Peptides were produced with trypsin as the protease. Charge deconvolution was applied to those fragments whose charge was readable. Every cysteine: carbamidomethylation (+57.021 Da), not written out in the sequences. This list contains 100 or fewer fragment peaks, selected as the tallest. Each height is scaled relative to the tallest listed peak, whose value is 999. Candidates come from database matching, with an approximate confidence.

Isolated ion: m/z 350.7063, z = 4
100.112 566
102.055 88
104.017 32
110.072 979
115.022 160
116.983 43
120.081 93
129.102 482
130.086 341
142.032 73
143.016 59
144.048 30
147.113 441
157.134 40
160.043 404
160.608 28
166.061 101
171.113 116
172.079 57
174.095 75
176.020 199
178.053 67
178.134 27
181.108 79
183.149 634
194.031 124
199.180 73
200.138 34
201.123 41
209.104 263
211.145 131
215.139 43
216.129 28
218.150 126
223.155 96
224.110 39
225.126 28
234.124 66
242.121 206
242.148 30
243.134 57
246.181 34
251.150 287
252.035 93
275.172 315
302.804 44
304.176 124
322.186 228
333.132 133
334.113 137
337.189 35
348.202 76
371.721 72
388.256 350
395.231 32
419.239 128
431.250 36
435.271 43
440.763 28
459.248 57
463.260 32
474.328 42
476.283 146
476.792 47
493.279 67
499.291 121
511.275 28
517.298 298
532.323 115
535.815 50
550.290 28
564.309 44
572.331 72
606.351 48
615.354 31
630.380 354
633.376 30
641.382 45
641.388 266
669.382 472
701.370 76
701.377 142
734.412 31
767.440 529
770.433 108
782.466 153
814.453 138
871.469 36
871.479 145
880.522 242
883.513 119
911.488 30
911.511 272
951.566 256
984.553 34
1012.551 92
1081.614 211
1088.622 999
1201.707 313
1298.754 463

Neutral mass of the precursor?
It is 1398.796 Da, since (m/z − 1.00728) × 4 gives that value.

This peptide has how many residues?
13 residues in total.

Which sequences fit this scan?
TPLHALHLELGAK
Est. probability: 0.99
Other contenders: none close

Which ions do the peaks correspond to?
* 102.055 = immonium E
* 110.072 = immonium H
* 129.102 = y1-H2O
* 130.086 = y1-NH3
* 147.113 = y1
* 171.113 = a2
* 181.108 = int. HA-CO
* 183.149 = int. PL-CO
* 200.138 = y2-H2O
* 201.123 = y2-NH3
* 209.104 = int. HA
* 211.145 = int. PL
* 215.139 = int. LE-CO
* 218.150 = y2
* 223.155 = int. LH-CO
* 225.126 = b4^2
* 242.148 = int. LGA
* 243.134 = int. LE
* 251.150 = int. LH
* 275.172 = y3
* 322.186 = int. LHA
* 348.202 = int. PLH
* 388.256 = y4
* 419.239 = int. PLHA
* 435.271 = int. LHAL
* 440.763 = y8^2
* 459.248 = int. HALH
* 476.283 = y9^2
* 493.279 = int. LHLE
* 499.291 = y5-H2O
* 517.298 = y5
* 532.323 = int. PLHAL
* 535.815 = y10-H2O^2
* 615.354 = b6-H2O
* 630.380 = y6
* 633.376 = b6
* 669.382 = int. PLHALH
* 767.440 = y7
* 770.433 = b7
* 880.522 = y8
* 883.513 = b8
* 951.566 = y9
* 1012.551 = b9
* 1088.622 = y10
* 1201.707 = y11
* 1298.754 = y12

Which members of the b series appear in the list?
b4, b6, b7, b8 and b9.

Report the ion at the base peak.
The peak at m/z 1088.622 is the ion y10, which here means the last 10 residues (HALHLELGAK), charge 1+.